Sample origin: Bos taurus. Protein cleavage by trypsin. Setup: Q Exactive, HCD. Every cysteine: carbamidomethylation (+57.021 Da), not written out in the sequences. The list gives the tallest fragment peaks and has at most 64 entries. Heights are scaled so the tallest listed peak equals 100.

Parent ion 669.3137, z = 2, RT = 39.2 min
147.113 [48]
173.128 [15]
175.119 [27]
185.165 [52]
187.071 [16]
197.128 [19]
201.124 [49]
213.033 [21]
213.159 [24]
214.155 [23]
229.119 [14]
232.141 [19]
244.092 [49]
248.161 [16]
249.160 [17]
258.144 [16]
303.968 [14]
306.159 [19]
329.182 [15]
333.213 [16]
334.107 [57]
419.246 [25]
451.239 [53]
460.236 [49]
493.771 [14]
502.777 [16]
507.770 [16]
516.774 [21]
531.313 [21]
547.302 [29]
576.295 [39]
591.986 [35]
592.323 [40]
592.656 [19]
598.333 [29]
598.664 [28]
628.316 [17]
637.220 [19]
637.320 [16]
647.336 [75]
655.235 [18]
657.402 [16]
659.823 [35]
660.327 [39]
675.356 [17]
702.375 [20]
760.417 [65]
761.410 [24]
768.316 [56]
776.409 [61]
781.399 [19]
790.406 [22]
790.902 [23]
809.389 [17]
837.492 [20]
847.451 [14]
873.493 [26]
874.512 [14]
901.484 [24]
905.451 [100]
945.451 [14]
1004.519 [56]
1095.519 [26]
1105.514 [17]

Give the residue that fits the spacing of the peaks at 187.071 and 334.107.
The spacing of 147.036 matches methionine (M) with oxidation, whose residue mass is 147.035.

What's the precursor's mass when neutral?
It is 1336.613 Da, since (m/z − 1.00728) × 2 gives that value.

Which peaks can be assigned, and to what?
175.119 [y1]; 306.159 [y2]; 419.246 [y3]; 547.302 [y4]; 675.356 [y5]; 776.409 [y6]; 905.451 [y7]; 1004.519 [y8]; 187.071 [b2]; 334.107 [b3]

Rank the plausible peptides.
ADM[Oxidation]VETQQLMR (prob. 0.99)

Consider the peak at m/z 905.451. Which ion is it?
Assignment for m/z 905.451: y7, i.e. the last 7 residues (ETQQLMR), charge 1+.